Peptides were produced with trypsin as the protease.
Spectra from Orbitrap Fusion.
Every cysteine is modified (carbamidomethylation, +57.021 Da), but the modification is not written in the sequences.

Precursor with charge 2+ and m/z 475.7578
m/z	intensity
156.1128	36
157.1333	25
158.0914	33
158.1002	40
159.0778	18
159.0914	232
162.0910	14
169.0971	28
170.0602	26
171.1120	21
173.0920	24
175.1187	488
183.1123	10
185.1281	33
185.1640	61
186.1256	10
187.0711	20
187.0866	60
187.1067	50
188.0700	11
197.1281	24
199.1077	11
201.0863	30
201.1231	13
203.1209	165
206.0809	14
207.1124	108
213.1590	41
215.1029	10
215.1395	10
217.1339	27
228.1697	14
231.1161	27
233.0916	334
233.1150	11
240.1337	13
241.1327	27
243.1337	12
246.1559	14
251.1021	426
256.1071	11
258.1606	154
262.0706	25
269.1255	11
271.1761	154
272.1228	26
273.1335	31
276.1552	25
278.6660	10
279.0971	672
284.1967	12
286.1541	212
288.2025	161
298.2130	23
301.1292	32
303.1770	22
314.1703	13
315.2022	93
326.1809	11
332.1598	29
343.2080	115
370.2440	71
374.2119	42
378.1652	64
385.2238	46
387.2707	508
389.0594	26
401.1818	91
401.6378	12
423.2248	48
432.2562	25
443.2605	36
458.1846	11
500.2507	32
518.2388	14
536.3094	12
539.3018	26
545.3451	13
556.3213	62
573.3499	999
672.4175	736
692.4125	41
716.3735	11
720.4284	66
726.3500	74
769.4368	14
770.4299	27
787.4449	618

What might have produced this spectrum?
YDVWVIR (prob. 0.99)

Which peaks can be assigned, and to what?
175.12 y1 +R; 288.20 y2 +I; 387.27 y3 +V; 573.35 y4 +W; 672.42 y5 +V; 787.44 y6 +D; 279.10 b2 +YD; 378.17 b3 +V; 158.09 y1-NH3; 271.18 y2-NH3; 370.24 y3-NH3; 556.32 y4-NH3; 278.67 y4-NH3^2; 769.44 y6-H2O; 385.22 y6-H2O^2; 251.10 a2; 185.16 internal VI-CO; 187.11 internal DV-CO; 213.16 internal VI; 215.10 internal DV; 258.16 internal VW-CO; 286.15 internal VW; 401.18 internal DVW; 500.25 internal DVWV; 159.09 W immonium

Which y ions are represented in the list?
y1, y2, y3, y4, y5 and y6.